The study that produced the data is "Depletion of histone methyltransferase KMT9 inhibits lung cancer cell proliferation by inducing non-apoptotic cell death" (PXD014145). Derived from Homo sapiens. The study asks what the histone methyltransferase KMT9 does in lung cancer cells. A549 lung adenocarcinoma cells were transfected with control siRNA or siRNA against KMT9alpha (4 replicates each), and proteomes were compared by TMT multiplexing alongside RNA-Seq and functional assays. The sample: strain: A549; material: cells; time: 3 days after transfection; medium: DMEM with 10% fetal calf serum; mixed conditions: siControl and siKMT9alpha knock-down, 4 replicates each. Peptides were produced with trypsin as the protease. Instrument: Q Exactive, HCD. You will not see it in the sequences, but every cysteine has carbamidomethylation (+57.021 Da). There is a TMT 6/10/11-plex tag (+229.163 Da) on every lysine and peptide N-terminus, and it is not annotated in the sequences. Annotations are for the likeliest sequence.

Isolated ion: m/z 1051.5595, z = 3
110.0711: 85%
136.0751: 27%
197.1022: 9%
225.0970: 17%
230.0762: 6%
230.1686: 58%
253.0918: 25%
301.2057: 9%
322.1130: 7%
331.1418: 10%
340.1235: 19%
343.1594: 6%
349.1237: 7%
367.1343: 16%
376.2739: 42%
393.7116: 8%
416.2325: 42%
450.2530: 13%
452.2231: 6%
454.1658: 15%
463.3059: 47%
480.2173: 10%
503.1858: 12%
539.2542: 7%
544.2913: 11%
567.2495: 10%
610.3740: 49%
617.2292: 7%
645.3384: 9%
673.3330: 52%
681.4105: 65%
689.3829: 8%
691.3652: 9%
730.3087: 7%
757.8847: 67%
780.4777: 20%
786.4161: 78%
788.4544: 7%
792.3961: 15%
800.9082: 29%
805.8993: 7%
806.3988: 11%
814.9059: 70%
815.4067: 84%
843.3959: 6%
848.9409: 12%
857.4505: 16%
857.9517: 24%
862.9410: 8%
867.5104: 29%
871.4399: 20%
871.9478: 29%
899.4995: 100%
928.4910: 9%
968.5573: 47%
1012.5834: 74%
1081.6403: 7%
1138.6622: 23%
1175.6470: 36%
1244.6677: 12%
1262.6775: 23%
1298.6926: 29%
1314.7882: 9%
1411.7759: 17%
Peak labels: 376.27 -> y1 +K; 463.31 -> y2 +S; 610.37 -> y3 +F; 681.41 -> y4 +A; 780.48 -> y5 +V; 867.51 -> y6 +S; 968.56 -> y7 +T; 1081.64 -> y8 +I; 1138.66 -> y9 +G; 1298.69 -> y10 +C; 1411.78 -> y11 +I; 301.21 -> b1 +A; 416.23 -> b2 +D; 544.29 -> b3 +Q; 673.33 -> b4 +E; 786.42 -> b5 +L; 899.50 -> b6 +L; 1012.58 -> b7 +L; 1175.65 -> b8 +Y; 1262.68 -> b9 +S; 757.88 -> b11 2+ +HD; 814.91 -> b12 2+ +N; 871.44 -> b13 2+ +I; 1244.67 -> b9-H2O; 691.37 -> b10-H2O 2+; 805.90 -> b12-H2O 2+; 806.40 -> b12-NH3 2+; 862.94 -> b13-NH3 2+; 645.34 -> a4; 197.10 -> internal-SH-CO; 225.10 -> internal-SH; 230.08 -> internal-DN; 253.09 -> internal-HD; 322.11 -> internal-SHD-H2O; 331.14 -> internal-ICG; 340.12 -> internal-SHD; 343.16 -> internal-DNI; 367.13 -> internal-HDN; 454.17 -> internal-SHDN; 480.22 -> internal-HDNI; 503.19 -> internal-YSHD; 110.07 -> immonium H; 136.08 -> immonium Y; 230.17 -> whole tag; 815.41 -> b12 2+ isotope; 871.95 -> b13 2+ isotope
Leading candidate: ADQELLLYSHDNIICGITSVAFSK, near certain
Elemental formula: C135[13C]8H228N32[15N]2O43S
Calculated monoisotopic mass: 3151.6629 Da
Mass error: -2.0 ppm
Source protein: Guanine nucleotide-binding protein subunit beta-4 (GNB4, Q9HAV0)
Position in protein: 257-280
Taxon: Homo sapiens
Neutral mass: 3151.657 Da
Order not shown by the fragments: H10-D11